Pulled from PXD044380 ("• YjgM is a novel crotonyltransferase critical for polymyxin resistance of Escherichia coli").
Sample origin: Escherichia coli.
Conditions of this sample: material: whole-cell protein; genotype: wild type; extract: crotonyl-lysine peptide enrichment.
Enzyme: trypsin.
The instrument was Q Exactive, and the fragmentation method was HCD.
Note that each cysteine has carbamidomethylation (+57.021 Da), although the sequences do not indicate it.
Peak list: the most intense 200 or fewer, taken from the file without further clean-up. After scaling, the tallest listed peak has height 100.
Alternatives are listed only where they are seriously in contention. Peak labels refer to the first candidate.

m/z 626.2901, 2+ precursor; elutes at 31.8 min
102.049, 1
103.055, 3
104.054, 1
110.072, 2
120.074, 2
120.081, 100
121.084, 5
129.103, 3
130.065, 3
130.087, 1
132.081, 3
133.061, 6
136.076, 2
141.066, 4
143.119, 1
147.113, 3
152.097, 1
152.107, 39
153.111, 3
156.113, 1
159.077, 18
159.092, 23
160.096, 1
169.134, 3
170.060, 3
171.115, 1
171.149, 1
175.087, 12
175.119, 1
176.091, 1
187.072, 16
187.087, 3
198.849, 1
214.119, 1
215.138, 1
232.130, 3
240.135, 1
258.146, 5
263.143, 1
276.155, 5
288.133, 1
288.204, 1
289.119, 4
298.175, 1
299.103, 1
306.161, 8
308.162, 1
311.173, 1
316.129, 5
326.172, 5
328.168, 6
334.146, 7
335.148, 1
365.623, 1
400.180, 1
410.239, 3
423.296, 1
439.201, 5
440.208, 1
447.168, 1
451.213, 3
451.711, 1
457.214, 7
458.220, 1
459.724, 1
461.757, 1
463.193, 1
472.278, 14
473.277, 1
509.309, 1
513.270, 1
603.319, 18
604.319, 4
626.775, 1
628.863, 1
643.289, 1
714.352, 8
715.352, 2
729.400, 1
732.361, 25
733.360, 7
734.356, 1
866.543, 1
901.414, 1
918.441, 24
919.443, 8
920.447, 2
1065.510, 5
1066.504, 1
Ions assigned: 104.05 -> Imm-M; 120.08 -> Imm-F; 121.08 -> Imm-F iso1; 129.10 -> y1-H2O; 130.09 -> y1-NH3; 147.11 -> y1; 159.08 -> a2; 159.09 -> Imm-W; 160.10 -> Imm-W iso1; 187.07 -> b2; 258.15 -> y2-H2O; 276.16 -> y2; 298.18 -> K[Crotonyl]E-CO internal; 308.16 -> K[Crotonyl]E-H2O internal; 316.13 -> b3-H2O; 326.17 -> K[Crotonyl]E internal; 328.17 -> MK[Crotonyl] internal; 439.20 -> EMK[Crotonyl]-H2O internal; 440.21 -> EMK[Crotonyl]-H2O internal iso1; 447.17 -> WEM internal; 451.21 -> y6-NH3^2; 451.71 -> y6-NH3^2 iso1; 457.21 -> EMK[Crotonyl] internal; 458.22 -> EMK[Crotonyl] internal iso1; 459.72 -> y6^2; 472.28 -> y3; 473.28 -> y3 iso1; 603.32 -> y4; 604.32 -> y4 iso1; 643.29 -> WEMK[Crotonyl] internal; 714.35 -> y5-H2O; 715.35 -> y5-H2O iso1; 732.36 -> y5; 733.36 -> y5 iso1; 901.41 -> y6-NH3; 918.44 -> y6; 919.44 -> y6 iso1; 920.45 -> y6 iso2; 1065.51 -> y7; 1066.50 -> y7 iso1
Best hit: DAFWEMK[Crotonyl]EK
Confidence: near certain
Modified residues: crotonylation on K7
Theoretical neutral mass: 1250.5642 Da
Precursor error: +1.2 ppm
Backbone bonds with an ion: 7 of 8
Precursor neutral mass: 1250.566 Da